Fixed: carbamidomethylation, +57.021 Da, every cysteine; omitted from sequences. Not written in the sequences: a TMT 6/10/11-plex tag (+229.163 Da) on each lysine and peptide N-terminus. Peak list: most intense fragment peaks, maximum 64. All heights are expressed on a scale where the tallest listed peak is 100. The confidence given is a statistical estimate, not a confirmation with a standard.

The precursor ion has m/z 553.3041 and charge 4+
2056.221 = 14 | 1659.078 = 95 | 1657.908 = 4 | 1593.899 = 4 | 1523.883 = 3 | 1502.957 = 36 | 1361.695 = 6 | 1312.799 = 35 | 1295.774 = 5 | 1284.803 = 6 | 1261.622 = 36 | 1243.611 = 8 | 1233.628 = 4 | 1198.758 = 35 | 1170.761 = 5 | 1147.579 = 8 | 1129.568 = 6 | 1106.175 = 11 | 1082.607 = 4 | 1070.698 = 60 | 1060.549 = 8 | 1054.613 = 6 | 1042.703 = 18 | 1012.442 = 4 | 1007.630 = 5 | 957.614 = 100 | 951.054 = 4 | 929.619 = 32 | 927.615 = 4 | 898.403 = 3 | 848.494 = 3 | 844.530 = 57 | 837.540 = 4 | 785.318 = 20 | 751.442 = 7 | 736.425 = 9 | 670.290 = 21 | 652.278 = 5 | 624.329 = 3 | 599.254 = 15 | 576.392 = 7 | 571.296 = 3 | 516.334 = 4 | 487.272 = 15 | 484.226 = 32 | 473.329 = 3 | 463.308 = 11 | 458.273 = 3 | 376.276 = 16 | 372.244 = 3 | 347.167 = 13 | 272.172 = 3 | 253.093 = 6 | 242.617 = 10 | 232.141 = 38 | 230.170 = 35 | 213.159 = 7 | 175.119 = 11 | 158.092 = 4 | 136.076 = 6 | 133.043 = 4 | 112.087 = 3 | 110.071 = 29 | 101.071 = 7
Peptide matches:
* AADKLIQNLDAN[Deamidated]HDGR	99%
PTMs: deamidation on N12; Calculated monoisotopic mass: 2209.1857 Da; Mass error: +0.7 ppm; Matched intensity: 64%; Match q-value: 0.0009; Taxon: Homo sapiens; Precursor neutral mass: 2209.187 Da; Order not fixed by the main ion series: A1-A2
Peak assignments:
m/z 175.12: y1 +R
m/z 232.14: y2 +G
m/z 347.17: y3 +D
m/z 484.23: y4 +H
m/z 242.62: y4++
m/z 599.25: y5 +N[Deamidated]
m/z 670.29: y6 +A
m/z 785.32: y7 +D
m/z 898.40: y8 +L
m/z 1012.44: y9 +N
m/z 372.24: b2 +AA
m/z 487.27: b3 +D
m/z 844.53: b4 +K
m/z 957.61: b5 +L
m/z 1070.70: b6 +I
m/z 1198.76: b7 +Q
m/z 1312.80: b8 +N
m/z 158.09: y1-NH3
m/z 652.28: y6-H2O
m/z 1295.77: b8-NH3
m/z 1523.88: b10-NH3
m/z 929.62: a5
m/z 1042.70: a6
m/z 1170.76: a7
m/z 1284.80: a8
m/z 253.09: int. N[Deamidated]H
m/z 101.07: imm(Q)
m/z 110.07: imm(H)
m/z 112.09: imm(R-NH3)
m/z 230.17: cleaved tag

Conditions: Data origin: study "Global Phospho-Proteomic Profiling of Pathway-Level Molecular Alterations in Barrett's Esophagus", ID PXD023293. Sample organism: Homo sapiens. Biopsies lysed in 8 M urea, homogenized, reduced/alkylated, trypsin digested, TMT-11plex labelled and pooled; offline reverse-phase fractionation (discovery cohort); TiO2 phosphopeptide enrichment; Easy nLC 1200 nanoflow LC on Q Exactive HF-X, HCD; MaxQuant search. Sample conditions: material: esophageal biopsy; multiplexed: Barrett's esophagus, paired adjacent normal and non-Barrett's control biopsies. Protein digestion was performed with trypsin. Data were collected on Q Exactive HF-X. Fragment m/z values are singly charged equivalents where a charge could be assigned, and as recorded otherwise.